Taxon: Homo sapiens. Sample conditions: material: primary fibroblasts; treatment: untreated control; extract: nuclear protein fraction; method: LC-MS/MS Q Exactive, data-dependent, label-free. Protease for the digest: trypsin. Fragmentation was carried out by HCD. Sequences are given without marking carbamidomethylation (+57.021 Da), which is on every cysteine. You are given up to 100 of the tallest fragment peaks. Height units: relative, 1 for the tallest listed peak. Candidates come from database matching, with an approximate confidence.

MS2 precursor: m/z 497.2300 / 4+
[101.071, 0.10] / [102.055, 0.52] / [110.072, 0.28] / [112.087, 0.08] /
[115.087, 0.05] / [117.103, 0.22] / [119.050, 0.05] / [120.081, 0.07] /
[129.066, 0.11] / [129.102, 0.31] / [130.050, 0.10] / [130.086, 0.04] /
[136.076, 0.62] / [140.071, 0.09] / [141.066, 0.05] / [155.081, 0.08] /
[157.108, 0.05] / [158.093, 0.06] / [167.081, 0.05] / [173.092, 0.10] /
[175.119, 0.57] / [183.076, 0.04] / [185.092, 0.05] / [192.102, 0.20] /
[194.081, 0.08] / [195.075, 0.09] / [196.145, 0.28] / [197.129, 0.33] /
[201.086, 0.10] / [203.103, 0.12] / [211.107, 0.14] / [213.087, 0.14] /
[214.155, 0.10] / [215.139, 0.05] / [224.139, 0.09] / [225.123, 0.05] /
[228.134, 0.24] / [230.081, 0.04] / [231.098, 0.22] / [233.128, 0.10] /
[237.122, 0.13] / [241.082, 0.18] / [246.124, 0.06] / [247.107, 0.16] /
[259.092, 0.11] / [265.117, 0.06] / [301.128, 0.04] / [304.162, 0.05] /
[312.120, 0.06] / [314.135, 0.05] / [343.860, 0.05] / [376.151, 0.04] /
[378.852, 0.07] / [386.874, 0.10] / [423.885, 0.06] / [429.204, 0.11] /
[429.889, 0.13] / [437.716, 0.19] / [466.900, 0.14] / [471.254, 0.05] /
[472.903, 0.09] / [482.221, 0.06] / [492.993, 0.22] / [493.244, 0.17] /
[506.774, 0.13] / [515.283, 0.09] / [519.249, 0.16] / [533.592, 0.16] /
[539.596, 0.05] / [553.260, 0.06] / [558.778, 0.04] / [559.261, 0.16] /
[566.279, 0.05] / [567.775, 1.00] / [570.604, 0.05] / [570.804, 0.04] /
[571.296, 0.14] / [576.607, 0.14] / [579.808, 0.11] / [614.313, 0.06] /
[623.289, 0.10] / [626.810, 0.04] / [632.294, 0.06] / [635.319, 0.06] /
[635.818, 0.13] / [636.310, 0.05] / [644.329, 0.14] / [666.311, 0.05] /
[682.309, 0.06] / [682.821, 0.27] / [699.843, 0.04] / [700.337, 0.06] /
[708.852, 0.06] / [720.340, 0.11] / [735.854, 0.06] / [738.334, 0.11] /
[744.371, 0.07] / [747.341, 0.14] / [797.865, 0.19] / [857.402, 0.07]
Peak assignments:
y1	175.119
y2	304.162
y6++	437.716
y7++	519.249
y8++	567.775
y8+++	378.852
y9++	632.294
y10++	682.821
y11++	747.341
y12++	797.865
b2	228.134
y1-H2O	157.108
y1-NH3	158.093
y5-NH3	720.340
y6-NH3	857.402
y6-NH3++	429.204
y8-NH3++	559.261
y9-H2O++	623.289
y11-H2O++	738.334
b2-NH3	211.107
Imm-Q	101.071
Imm-E	102.055
Imm-H	110.072
Imm-R-NH3	112.087
Imm-Y	136.076
Call: VQYTETEPYHNYRER at M+1
ID confidence: medium
Also possible: VQ(+0.98)YTETEPYHNYRER (very low)
From protein: Zinc finger CCCH domain-containing protein 18 (ZC3H18, Q86VM9)
Position in protein: 390-404